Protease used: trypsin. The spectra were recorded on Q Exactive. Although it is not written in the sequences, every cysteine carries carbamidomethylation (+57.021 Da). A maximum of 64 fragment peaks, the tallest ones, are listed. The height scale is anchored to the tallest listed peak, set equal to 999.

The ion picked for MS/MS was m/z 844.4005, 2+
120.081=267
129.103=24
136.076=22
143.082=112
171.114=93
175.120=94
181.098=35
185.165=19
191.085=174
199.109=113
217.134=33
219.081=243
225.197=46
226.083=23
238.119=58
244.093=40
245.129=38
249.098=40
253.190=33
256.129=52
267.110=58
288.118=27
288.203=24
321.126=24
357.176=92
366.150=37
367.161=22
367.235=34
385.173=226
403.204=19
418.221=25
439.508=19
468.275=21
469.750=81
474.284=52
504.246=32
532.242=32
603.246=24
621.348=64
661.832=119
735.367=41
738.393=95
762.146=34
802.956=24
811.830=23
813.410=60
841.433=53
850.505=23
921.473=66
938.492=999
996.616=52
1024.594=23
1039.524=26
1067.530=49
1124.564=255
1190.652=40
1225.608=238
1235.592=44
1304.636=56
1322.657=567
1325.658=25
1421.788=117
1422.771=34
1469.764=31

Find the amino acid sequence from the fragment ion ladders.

Precursor (2+) at m/z 844.4005: neutral mass 1686.786 Da.

y ladder, read from the C-terminal end, beginning with water plus a proton (19.018):
y1 175.120: +156.102 = R
y2 288.203: +113.083 = L/I
y3 474.284: +186.081 = W
y4 621.348: +147.064 = F
y6 841.433: +220.085 = tentatively G + Y, order unknown
y7 938.492: +97.059 = P
y8 1067.530: +129.038 = E
y9 1124.564: +57.034 = G
y10 1225.608: +101.044 = T
y11 1322.657: +97.049 = P
Last y -> MH+ (whole peptide): 365.14 = a gap of unknown composition

The b ladder begins at 1.007 (a proton) and is read from the N-terminus:
b2 219.081: +218.074 = tentatively A + M(+15.99), or M + S, order unknown
b3 366.150: +147.069 = F

So far the sequence reads <218.074>FPTGEP<220.085>FWLR, with masses in place of the unread parts. I and L are not distinguished.

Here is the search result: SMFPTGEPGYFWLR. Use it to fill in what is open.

The gap of 218.074 is SM, calculated 218.073.
The gap of 220.085 is GY, calculated 220.085.
Its calculated mass is 1686.786 Da, and the precursor gives 1686.786.

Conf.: near certain, 99%
Labelled peaks: 120.081 = imm(F), 136.076 = imm(Y), 171.114 = PT-CO internal, 175.120 = y1, 181.098 = PT-H2O internal, 191.085 = a2, 199.109 = PT internal, 217.134 = FP-CO internal, 219.081 = b2, 238.119 = PTG-H2O internal, 245.129 = FP internal, 256.129 = PTG internal, 288.118 = TGE internal, 288.203 = y2, 366.150 = b3, 385.173 = PTGE internal, 469.750 = y7(2+), 474.284 = y3, 621.348 = y4, 661.832 = y11(2+), 735.367 = y12(2+), 841.433 = y6, 921.473 = y7-NH3, 938.492 = y7, 1067.530 = y8, 1124.564 = y9, 1225.608 = y10, 1304.636 = y11-H2O, 1322.657 = y11